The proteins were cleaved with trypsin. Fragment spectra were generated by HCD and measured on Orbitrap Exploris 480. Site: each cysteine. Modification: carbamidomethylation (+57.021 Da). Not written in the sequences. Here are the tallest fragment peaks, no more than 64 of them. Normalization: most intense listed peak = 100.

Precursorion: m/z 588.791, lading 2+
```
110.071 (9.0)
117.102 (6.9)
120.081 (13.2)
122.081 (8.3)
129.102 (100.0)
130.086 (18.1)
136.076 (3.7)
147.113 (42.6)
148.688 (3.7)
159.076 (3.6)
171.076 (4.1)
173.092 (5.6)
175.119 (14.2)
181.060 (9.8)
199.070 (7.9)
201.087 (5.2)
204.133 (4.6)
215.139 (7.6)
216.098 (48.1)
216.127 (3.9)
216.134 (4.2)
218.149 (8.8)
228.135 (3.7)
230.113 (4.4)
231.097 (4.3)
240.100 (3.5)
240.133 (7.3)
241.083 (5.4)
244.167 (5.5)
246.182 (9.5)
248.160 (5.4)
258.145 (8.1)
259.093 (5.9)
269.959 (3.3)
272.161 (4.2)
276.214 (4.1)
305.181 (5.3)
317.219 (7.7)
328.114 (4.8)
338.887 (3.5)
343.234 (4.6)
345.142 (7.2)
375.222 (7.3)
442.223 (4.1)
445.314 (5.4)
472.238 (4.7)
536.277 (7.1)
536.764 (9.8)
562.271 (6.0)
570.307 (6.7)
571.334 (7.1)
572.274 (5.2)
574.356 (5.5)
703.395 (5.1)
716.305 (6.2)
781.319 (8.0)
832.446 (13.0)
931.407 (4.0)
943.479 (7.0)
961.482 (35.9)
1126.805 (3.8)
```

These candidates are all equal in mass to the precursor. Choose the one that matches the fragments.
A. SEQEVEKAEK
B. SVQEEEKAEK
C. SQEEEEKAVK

Candidate C. A count of matched b and y ions gives 4 for A, 1 for B and 11 for C.

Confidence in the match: high
Peak labels: y1-18 129.102 | y1-17 130.086 | y1 147.113 | b2-17 199.070 | b2 216.098 | int EE-28 231.097 | int EK-18 240.133 | int EE-18 241.083 | y2 246.182 | int EK 258.145 | int EE 259.093 | y3 317.219 | b3-17 328.114 | b3 345.142 | y4 445.314 | y8-18^2+ 472.238 | y9-18^2+ 536.277 | y9-17^2+ 536.764 | y5 574.356 | y6 703.395 | y7 832.446 | b8 931.407 | y8-18 943.479 | y8 961.482